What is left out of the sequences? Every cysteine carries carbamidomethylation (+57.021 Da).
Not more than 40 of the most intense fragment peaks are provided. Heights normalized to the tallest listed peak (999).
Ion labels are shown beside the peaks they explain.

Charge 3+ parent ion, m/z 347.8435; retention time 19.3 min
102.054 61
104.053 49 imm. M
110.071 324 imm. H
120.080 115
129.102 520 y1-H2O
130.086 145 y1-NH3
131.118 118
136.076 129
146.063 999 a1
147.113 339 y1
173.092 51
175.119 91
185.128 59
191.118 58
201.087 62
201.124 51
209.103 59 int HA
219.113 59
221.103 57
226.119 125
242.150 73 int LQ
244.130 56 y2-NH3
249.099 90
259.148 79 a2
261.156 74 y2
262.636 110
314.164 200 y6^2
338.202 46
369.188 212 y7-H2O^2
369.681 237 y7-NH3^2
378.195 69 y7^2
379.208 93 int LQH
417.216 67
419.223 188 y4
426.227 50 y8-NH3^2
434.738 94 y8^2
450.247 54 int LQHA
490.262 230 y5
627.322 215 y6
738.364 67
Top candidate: (+42.01)-MLQHAASNK
Chance of being right: 99%
Runners-up: nothing close
Modified residues: acetylation on the N-terminus
Elemental formula: C43H72N14O14S
Theoretical neutral mass: 1040.5073 Da
Precursor mass error: +1.3 ppm
Cleavages seen: 7 of 8
Protein: Ras GTPase-activating-like protein IQGAP1 (IQGAP1, P46940)
Protein's organism: Homo sapiens
Precursor neutral mass: 1040.509 Da

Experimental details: Taxon: Homo sapiens. Digestion enzyme: trypsin. Fragmentation used: HCD.